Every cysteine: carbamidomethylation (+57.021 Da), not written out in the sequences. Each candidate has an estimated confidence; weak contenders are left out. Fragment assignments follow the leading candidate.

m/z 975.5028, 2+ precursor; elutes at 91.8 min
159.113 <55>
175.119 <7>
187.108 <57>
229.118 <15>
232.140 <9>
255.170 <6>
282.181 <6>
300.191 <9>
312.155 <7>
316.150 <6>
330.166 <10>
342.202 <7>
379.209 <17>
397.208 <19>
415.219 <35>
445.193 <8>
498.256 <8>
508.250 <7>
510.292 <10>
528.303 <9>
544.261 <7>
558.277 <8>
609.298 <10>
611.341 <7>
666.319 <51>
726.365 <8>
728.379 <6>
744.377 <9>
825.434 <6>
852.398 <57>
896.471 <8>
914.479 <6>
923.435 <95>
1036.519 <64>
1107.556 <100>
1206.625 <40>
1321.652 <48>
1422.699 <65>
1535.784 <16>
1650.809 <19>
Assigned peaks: [(175.119, "y_1 +R"), (232.140, "y_2 +G"), (379.209, "y_3 +F"), (508.250, "y_4 +E"), (609.298, "y_5 +T"), (666.319, "y_6 +G"), (852.398, "y_7 +W"), (923.435, "y_8 +A"), (1036.519, "y_9 +I"), (1107.556, "y_10 +A"), (1206.625, "y_11 +V"), (1321.652, "y_12 +D"), (1422.699, "y_13 +T"), (1535.784, "y_14 +L"), (1650.809, "y_15 +D"), (187.108, "b_2 +SV"), (300.191, "b_3 +L"), (415.219, "b_4 +D"), (528.303, "b_5 +L"), (744.377, "b_7 +TD"), (914.479, "b_9 +VA"), (282.181, "b_3-18"), (397.208, "b_4-18"), (510.292, "b_5-18"), (611.341, "b_6-18"), (726.365, "b_7-18"), (825.434, "b_8-18"), (896.471, "b_9-18"), (159.113, "a_2"), (229.118, "internal-LD"), (312.155, "internal-DLT-18"), (316.150, "internal-TDV"), (330.166, "internal-DLT"), (342.202, "internal-LDL"), (445.193, "internal-DLTD")]
Sequence: SVLDLTDVAIAWGTEFGR, probability 0.99
Mods: none; Calculated mass: 1948.9894 Da; Intensity explained: 96%; Cleavages seen: 16 of 17; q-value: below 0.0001; Source protein: Glycosyltransferase, putative (EHI_085980, C4M353); Neutral mass: 1948.991 Da; Stretches of unproven order: S1-V2

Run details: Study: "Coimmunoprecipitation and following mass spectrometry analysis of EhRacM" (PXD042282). Taxon: Entamoeba histolytica HM-1:IMSS. Sample details: strain: HM-1:IMSS; material: trophozoites; genotype: empty vector (pEhEx-HA mock); treatment: DSP crosslinking; medium: BIS medium; extract: anti-HA co-immunoprecipitation eluate. The protein sample was treated with trypsin for digestion. Recorded on Orbitrap Fusion Lumos.